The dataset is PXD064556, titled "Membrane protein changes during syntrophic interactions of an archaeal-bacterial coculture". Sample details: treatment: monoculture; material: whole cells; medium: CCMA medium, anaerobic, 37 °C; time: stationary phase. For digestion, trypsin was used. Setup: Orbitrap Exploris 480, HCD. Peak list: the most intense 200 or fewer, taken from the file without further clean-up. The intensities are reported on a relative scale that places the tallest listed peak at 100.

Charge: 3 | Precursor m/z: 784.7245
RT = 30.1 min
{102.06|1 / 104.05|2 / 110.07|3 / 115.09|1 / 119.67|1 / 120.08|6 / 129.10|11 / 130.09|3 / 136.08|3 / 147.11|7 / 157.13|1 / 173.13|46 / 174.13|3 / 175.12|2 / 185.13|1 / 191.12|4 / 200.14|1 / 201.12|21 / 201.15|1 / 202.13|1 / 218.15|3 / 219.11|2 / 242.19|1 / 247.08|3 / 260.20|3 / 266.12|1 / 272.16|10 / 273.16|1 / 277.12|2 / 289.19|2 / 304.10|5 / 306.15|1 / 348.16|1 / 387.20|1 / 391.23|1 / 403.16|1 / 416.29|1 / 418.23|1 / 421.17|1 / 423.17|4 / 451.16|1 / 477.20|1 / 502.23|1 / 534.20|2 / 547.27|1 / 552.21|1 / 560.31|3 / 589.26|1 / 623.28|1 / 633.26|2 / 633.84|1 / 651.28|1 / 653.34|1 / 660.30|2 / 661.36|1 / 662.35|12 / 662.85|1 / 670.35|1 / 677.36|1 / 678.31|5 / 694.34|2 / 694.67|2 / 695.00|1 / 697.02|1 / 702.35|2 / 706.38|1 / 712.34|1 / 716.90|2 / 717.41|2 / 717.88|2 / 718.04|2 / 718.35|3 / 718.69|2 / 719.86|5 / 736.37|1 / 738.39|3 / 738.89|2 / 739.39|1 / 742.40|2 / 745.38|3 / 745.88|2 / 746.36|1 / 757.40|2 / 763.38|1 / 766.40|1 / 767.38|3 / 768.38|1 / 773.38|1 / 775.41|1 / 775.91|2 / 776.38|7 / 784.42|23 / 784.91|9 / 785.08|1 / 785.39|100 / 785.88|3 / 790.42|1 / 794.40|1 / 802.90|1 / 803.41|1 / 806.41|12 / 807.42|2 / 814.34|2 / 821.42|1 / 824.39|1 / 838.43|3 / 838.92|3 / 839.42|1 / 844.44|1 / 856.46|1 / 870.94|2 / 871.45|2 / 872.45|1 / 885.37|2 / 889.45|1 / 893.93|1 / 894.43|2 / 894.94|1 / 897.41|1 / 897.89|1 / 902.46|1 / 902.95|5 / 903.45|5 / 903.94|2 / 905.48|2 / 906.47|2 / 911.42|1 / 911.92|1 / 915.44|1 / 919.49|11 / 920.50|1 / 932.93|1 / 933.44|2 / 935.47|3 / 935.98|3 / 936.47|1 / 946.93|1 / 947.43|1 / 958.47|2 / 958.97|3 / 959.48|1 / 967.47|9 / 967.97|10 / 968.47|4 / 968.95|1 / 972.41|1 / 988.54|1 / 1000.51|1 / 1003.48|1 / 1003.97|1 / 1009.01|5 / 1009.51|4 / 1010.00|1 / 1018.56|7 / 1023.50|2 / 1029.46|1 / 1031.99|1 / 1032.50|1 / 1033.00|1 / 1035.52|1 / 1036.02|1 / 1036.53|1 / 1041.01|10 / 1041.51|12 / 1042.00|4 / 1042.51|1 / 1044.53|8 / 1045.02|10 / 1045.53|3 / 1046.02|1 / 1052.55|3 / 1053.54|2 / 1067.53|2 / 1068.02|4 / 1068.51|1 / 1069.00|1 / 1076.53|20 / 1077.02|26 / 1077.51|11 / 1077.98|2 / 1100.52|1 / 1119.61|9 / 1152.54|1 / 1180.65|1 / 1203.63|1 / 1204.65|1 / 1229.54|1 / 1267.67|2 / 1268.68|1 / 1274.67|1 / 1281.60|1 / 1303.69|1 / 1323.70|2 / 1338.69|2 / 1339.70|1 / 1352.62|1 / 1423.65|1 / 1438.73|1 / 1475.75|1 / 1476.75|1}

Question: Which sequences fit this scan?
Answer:
1) SIAFEEAEHASKFVEM[+15.9949]NGVIK - 99%

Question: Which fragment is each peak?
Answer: imm E = 102.06, imm M = 104.05, imm H = 110.07, imm F = 120.08, y1-H2O = 129.10, y1-NH3 = 130.09, y1 = 147.11, int(IA-CO) = 157.13, a2 = 173.13, a2 M+1 = 174.13, int(IA) = 185.13, int(AF-CO) = 191.12, b2 = 201.12, b2 M+1 = 202.13, int(AF) = 219.11, y2-H2O = 242.19, y2 = 260.20, b3 = 272.16, b3 M+1 = 273.16, int(FE) = 277.12, int(AFE) = 348.16, y4 = 416.29, int(AFEE) = 477.20, y6 = 677.36, y18+++ = 694.34, y18+++ M+1 = 694.67, y18+++ M+2 = 695.00, y13++ = 738.39, y13++ M+1 = 738.89, y13++ M+2 = 739.39, y14-NH3++ = 794.40, y14++ = 802.90, y14++ M+1 = 803.41, y7 = 806.41, y7 M+1 = 807.42, y15++ = 838.43, y15++ M+1 = 838.92, y15++ M+2 = 839.42, y16-H2O++ = 893.93, y16-H2O++ M+1 = 894.43, y16-H2O++ M+2 = 894.94, y16++ = 902.95, y16++ M+1 = 903.45, y8 = 905.48, y8 M+1 = 906.47, y17-CH4SO++ = 935.47, y17-CH4SO++ M+1 = 935.98, y17-H2O++ = 958.47, y17-H2O++ M+1 = 958.97, y17-H2O++ M+2 = 959.48, y17++ = 967.47, y17++ M+1 = 967.97, y17++ M+2 = 968.47, b17++ = 968.95, y18-CH4SO++ = 1009.01, y18-CH4SO++ M+1 = 1009.51, y18-H2O++ = 1031.99, y18-H2O++ M+1 = 1032.50, y18-H2O++ M+2 = 1033.00, y9-NH3 = 1035.52, y18++ = 1041.01, y18++ M+1 = 1041.51, y9 = 1052.55, y19-H2O++ = 1067.53, y19-NH3++ = 1068.02, y19++ = 1076.53, y10 = 1180.65, y11 = 1267.67, y11 M+1 = 1268.68, y12 = 1338.69, y12 M+1 = 1339.70